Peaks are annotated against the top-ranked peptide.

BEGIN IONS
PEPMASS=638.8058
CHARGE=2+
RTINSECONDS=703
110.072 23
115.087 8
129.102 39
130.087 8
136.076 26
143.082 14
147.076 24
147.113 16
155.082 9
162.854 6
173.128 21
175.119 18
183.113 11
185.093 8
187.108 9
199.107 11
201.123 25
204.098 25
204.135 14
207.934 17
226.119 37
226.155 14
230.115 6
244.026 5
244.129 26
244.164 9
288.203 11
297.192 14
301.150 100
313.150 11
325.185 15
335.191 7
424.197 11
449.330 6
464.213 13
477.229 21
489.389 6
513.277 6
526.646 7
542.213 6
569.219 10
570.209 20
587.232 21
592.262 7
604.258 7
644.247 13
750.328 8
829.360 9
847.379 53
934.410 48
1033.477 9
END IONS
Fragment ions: 147.11 (y1), 204.14 (y2), 477.23 (y5), 592.26 (y6), 750.33 (y8), 847.38 (y9), 424.20 (y9^2+), 934.41 (y10), 1033.48 (y11), 143.08 (b2), 244.13 (b3), 129.10 (y1-18), 130.09 (y1-17), 187.11 (y2-17), 301.15 (y3-18), 829.36 (y9-18), 226.12 (b3-18), 325.19 (b4-18), 115.09 (a2), 173.13 (int TV-28), 183.11 (int TV-18), 185.09 (int SP), 201.12 (int TV)
Peptide: AATVSPSADSADGK
Confidence: 99%
Alternatives: none in contention
PTMs: none
Precursor error: +2.2 ppm
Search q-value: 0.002
Observed mass: 1275.597 Da
Specificity: one end was not made by the enzyme

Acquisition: The enzyme used for digestion was trypsin. MS/MS on Q Exactive, fragmentation by HCD.